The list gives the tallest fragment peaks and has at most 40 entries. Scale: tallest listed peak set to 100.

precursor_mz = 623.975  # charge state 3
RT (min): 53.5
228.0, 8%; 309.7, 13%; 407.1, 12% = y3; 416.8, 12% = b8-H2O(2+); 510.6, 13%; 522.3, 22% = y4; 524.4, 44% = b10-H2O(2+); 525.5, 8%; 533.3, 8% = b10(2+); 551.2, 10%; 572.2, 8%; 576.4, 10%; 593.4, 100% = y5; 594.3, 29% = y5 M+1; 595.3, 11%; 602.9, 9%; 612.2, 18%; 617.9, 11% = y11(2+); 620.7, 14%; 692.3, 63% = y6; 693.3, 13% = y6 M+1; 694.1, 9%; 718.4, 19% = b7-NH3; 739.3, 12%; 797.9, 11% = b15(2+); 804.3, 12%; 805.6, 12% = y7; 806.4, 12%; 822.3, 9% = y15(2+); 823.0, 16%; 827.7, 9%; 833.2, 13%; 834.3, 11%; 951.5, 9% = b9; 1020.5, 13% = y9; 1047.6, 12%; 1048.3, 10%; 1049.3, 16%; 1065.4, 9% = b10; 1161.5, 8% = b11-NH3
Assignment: QVVDHGVDTNLVADMTR, probability 99%
Formula: C77H128N24O28S | Calculated monoisotopic mass: 1868.9051 Da | Precursor neutral mass: 1868.903 Da | Peptide ends: one end was not made by the enzyme | Order not shown by the fragments: Q1-V2, V3-G6, V7-D8, T16-R17

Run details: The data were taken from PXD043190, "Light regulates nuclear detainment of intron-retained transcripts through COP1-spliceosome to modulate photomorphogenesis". The sample originates from Arabidopsis thaliana. Experimental condition: genotype: DCS6 overexpression (YFP tag); treatment: immunoprecipitation bait DCS6 (YFP tag). enzyme=trypsin. Precursors were fragmented using HCD; instrument: Orbitrap Fusion. MS2 resolution: low (0.5 m/z tolerance).